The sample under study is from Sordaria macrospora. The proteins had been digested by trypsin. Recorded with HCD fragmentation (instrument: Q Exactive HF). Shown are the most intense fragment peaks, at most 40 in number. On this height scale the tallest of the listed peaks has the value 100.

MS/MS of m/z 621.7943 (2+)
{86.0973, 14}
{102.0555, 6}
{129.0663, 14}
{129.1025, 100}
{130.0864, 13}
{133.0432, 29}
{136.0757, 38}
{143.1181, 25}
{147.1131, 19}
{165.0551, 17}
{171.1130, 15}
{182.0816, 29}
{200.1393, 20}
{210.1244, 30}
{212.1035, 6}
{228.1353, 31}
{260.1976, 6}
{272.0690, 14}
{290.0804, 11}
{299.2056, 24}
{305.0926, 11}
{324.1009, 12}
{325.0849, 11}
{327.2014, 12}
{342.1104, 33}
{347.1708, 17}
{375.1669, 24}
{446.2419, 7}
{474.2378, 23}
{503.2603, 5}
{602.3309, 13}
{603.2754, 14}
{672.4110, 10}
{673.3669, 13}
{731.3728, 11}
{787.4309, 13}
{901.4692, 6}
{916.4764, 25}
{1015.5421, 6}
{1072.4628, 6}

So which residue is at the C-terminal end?
Y (tyrosine).

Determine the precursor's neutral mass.
1241.574 Da, found by subtracting 1.00728 from the m/z and multiplying the difference by 2.

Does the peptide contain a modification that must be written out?
Yes. Present: carbamidomethylation on C10.

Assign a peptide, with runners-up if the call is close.
VAKPGGYVEC(cam)Y
Chance of being right: 99%
Close rivals: -

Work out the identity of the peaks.
| m/z | ion |
|---|---|
| 182.0816 | y1 |
| 342.1104 | y2 |
| 1072.4628 | y9 |
| 171.1130 | b2 |
| 299.2056 | b3 |
| 673.3669 | b7 |
| 901.4692 | b9 |
| 324.1009 | y2-H2O |
| 143.1181 | a2 |
| 212.1035 | int(PGG) |
| 375.1669 | int(PGGY) |
| 603.2754 | int(PGGYVE) |
| 102.0555 | immonium E |
| 133.0432 | immonium C(cam) |
| 136.0757 | immonium Y |

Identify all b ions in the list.
b2, b3, b7 and b9.

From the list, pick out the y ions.
y1, y2 and y9.

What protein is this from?
S-adenosyl-L-methionine-dependent methyltransferase (SMACR_12884, A0A8S8ZBU3), residues 220 to 230 (not unique: other genes encoding it, 1).

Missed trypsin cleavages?
Zero.